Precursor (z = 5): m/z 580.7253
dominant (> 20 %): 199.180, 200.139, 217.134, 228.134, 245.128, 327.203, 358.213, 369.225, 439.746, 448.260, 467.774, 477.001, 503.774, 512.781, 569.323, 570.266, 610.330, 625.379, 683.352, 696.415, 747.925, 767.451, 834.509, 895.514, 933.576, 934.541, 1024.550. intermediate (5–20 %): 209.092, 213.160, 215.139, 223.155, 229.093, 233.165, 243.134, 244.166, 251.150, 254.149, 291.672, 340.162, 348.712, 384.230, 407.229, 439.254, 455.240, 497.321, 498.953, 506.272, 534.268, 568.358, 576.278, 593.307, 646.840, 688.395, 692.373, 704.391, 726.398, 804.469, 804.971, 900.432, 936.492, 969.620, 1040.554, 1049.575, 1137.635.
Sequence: NNKPGVLN[Deamidated]GFIHIPFILEQAAGAKPPR [90%]
Modifications: deamidation on N8
Bond coverage: 14 of 26
Species: Coprothermobacter proteolyticus
Measured neutral mass: 2898.590 Da
Order taken from the database: K3-V6, N8-H12, P14-I16, P25-R27
Ions assigned: 200.139 (int(AK)), 213.160 (int(VL)), 215.139 (int(LE-CO)), 217.134 (int(PF-CO)), 223.155 (int(IH-CO)), 229.093 (b(2)+), 243.134 (int(LE)), 245.128 (int(PF)), 251.150 (int(IH)), 254.149 (int(PGV)), 340.162 (b(3)-NH3+), 348.712 (y(7)++), 358.213 (int(IPF)), 369.225 (y(3)+), 384.230 (y(8)++), 439.746 (y(9)-NH3++), 448.260 (y(9)++), 455.240 (int(GFIH)), 497.321 (y(4)+), 498.953 (y(14)+++), 503.774 (y(10)-H2O++), 512.781 (y(10)++), 568.358 (y(5)+), 569.323 (y(11)++), 593.307 (b(6)-NH3+), 610.330 (b(6)+), 625.379 (y(6)+), 646.840 (b(12)++), 696.415 (y(7)+), 726.398 (y(20)+++), 747.925 (y(14)++), 767.451 (y(8)+), 804.469 (y(15)++), 804.971 (y(15)++ M+1), 895.514 (y(9)+), 1024.550 (y(10)+), 1137.635 (y(11)+)

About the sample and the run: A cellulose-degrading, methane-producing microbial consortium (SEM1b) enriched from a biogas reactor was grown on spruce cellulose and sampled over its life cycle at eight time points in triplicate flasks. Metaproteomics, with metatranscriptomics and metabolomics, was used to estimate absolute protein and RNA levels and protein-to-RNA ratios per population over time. Sample details: organism: SEM1b microbial consortium (Ruminiclostridium thermocellum, Coprothermobacter proteolyticus, Methanothermobacter thermautotrophicus and others); material: cells from culture; medium: spruce cellulose medium; time: 13 h. The protease used was trypsin. The peptide ions were fragmented by HCD; the mass spectrometer was Q Exactive.